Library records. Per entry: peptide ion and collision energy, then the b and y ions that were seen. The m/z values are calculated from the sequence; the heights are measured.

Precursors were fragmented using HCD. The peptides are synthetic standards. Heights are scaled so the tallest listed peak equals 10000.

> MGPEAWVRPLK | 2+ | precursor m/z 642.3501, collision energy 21
1152.6523: 400 y10
1137.5874: 800 b10
998.5782: 300 y8
927.4506: 2200 b8
869.5356: 2400 y7
798.4985: 4600 y6
771.3494: 1000 b7
672.2810: 1000 b6
612.4191: 2100 y5
576.8298: 4399 y10^2
569.2973: 600 b10^2
548.3191: 10000 y9^2
513.3508: 2400 y4
486.2017: 1801 b5
464.2289: 200 b8^2
415.1646: 1200 b4
357.2496: 2100 y3
189.0692: 300 b2
147.1128: 1100 y1

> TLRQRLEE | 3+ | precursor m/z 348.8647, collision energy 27
674.3468: 600 y5
472.2696: 10000 y7^2
449.2669: 7998 b7^2
415.7276: 4700 y6^2
384.7456: 4299 b6^2
328.2036: 7300 b5^2
215.1390: 800 b2
148.0604: 2500 y1

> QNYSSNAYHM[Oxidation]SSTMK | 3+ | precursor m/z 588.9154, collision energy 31
1071.4598: 500 y9
1000.4227: 2200 y8
837.3593: 3401 y7
818.8401: 1300 y14^2
761.8187: 3401 y13^2
700.3004: 2600 y6
694.2791: 400 b6
680.2870: 10000 y12^2
636.7710: 7402 y11^2
593.2550: 2500 y10^2
553.2650: 1400 y5
536.2335: 2100 y9^2
500.7150: 1300 y8^2
419.1833: 2600 y7^2
406.1721: 300 b3
379.2010: 500 y3
278.1533: 1700 y2
243.1088: 1801 b2
147.1128: 4299 y1